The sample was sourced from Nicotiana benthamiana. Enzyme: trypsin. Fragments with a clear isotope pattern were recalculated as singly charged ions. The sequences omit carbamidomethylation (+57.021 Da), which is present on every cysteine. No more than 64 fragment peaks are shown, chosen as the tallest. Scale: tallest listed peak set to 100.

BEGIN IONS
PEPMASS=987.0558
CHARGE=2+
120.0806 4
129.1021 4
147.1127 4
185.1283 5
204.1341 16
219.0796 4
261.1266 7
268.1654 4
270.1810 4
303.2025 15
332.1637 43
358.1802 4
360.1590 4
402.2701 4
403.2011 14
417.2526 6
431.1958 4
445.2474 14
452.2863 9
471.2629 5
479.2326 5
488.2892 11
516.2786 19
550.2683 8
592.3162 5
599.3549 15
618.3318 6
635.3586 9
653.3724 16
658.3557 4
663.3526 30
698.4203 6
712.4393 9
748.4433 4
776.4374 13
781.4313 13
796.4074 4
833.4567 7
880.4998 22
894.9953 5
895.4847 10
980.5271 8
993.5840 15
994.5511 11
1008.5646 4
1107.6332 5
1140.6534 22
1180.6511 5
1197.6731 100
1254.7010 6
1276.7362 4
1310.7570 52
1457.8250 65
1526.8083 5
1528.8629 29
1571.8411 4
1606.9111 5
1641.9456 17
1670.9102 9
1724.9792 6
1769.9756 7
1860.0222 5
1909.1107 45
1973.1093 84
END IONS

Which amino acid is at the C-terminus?
Lysine, i.e. K.

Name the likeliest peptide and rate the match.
{"LAM[+15.9949]LAFLGFIVQHNVVGK": "99%"}

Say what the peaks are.
y1: 147.11
y2: 204.13
y3: 303.20
y4: 402.27
y6: 653.37
y7: 781.43
y8: 880.50
y9: 993.58
y10: 1140.65
y11: 1197.67
y12: 1310.76
y14: 1528.86
y15: 1641.95
y16(2+): 895.00
y17: 1860.02
b2: 185.13
b3: 332.16
b4: 445.25
b6: 663.35
b7: 776.44
b8: 833.46
b9: 980.53
b14: 1571.84
b15: 1670.91
b16: 1769.98
y1-H2O: 129.10
y11-NH3: 1180.65
y16-CH4SO: 1724.98
b3-CH4SO: 268.17
b5-CH4SO: 452.29
b6-CH4SO: 599.35
b7-CH4SO: 712.44
b15-CH4SO: 1606.91
a4: 417.25
a6: 635.36
a7: 748.44
parent: 1973.11
AM[+15.9949] internal: 219.08
M[+15.9949]L internal: 261.13
AM[+15.9949]LA internal: 403.20
M[+15.9949]LAF internal: 479.23
FIVQ internal: 488.29
imm F: 120.08

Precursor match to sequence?
From the calculated m/z, 987.0557, an error of +0.1 ppm follows.